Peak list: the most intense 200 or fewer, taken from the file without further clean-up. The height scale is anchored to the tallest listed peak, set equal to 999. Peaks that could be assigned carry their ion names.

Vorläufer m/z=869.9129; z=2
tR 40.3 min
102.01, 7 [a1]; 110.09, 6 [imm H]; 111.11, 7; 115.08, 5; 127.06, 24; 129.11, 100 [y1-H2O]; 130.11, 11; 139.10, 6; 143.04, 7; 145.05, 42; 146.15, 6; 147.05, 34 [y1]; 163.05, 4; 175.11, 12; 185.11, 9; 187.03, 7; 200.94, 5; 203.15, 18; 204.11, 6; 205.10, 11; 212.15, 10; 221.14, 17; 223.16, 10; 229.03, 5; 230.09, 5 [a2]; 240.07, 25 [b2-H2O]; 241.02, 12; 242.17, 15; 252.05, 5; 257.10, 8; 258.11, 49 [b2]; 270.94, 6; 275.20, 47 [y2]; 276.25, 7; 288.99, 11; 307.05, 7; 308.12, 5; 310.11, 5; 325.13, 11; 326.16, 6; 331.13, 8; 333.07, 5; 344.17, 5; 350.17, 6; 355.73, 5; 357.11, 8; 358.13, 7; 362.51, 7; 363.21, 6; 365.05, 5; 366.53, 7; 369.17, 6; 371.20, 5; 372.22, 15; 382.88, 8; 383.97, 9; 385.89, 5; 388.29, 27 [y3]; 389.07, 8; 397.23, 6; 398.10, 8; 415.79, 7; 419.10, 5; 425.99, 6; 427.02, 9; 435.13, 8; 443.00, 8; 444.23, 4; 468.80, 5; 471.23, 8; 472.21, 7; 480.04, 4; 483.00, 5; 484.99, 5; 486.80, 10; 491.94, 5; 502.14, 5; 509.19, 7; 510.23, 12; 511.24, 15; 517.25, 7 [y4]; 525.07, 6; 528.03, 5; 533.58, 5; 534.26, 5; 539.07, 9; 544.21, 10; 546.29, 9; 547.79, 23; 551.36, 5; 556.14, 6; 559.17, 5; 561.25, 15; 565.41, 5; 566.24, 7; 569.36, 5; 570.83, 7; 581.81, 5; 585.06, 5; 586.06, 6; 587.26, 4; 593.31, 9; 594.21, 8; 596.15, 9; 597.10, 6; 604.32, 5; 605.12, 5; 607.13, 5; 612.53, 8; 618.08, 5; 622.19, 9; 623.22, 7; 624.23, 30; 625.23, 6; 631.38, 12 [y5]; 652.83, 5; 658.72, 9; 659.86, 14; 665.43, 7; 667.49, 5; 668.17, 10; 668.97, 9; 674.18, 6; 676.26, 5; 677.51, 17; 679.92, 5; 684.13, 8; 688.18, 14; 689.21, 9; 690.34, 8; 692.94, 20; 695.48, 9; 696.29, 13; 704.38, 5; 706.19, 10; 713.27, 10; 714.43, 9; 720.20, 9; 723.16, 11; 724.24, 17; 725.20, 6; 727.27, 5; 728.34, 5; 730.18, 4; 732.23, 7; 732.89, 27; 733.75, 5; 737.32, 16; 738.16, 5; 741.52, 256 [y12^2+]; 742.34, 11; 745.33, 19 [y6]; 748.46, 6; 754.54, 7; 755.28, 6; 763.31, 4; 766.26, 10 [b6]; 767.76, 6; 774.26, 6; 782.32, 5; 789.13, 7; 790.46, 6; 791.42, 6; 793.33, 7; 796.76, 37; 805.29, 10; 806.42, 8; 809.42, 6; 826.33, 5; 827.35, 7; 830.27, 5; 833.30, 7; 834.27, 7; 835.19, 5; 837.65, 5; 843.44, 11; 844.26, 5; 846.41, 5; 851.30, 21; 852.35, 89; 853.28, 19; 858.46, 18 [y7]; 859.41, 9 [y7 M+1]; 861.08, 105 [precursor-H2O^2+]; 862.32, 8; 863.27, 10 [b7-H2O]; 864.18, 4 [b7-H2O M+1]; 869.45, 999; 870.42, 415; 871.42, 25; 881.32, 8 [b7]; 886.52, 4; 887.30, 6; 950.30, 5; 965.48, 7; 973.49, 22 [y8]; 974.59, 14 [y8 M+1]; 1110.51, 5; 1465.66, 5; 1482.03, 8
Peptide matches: {"EQPC[+57.0215]NHDINNELKK": "99%"}
Calculated monoisotopic mass: 1737.8104 Da
Error: +0.5 ppm
Intensity explained: 21%
Bond coverage: 9 of 13
Source protein: Inactive peptidyl-prolyl cis-trans isomerase FKBP6 (Fkbp6, Q91XW8)
Position in protein: 282-295
Organism: Mus musculus
Order taken from the database: E1-Q2, P3-H6

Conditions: Organism: Mus musculus. The study asks how the piRNA-guided protein MIWI2 directs de novo DNA methylation of young transposable elements in male foetal germ cells. Anti-HA affinity purifications from foetal testes of mice carrying HA-tagged SPOCD1 were compared with the same purification from wild-type testes to find SPOCD1-associated proteins, with lysates treated with benzonase. Sample conditions: material: foetal testis; time: embryonic day 16.5; genotype: Spocd1 HA-tagged (Spocd1HA/+); treatment: benzonase; extract: anti-HA immunoprecipitation. Proteolysis: trypsin. MS2 spectra: HCD, acquired on Orbitrap Fusion Lumos. MS2 resolution: low (0.5 m/z tolerance).